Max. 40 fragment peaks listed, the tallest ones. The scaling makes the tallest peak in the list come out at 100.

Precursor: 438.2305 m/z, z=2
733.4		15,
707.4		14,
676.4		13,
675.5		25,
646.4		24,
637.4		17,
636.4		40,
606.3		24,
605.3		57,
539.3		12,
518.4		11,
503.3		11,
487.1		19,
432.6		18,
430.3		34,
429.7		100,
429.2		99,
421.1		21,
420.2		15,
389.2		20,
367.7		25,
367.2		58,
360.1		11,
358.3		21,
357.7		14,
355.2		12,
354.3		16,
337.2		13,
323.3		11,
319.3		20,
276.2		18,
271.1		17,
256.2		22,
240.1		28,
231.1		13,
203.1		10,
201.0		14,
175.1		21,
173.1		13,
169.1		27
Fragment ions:
  175.1 y1
  276.2 y2
  389.2 y3
  518.4 y4
  605.3 y5
  733.4 y6
  367.2 y6++
  271.1 b3
  358.3 b4
  487.1 b5
  429.2 prec-H2O++
  606.3 y5 iso1
Match: AAQSELTR
How sure: very high
Modifications: none; Calculated mass: 874.4508 Da; Precursor mass error: -5.0 ppm; Protein match: Uncharacterized protein (AB1Y20_016215, A0AB34ICN8); Residues: 600-607; Organism: Prymnesium parvum; Precursor neutral mass: 874.446 Da

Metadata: Organism: Prymnesium parvum. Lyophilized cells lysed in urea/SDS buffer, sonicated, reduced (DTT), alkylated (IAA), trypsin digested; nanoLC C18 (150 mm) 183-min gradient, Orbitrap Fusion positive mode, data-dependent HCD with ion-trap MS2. Sample details: strain: 12B1; material: lyophilized cell pellet; extract: tryptic peptides (urea/SDS lysate). The protease here was trypsin. Which instrument and fragmentation? Orbitrap Fusion and CID. Fragment m/z values are accurate only to about 0.5.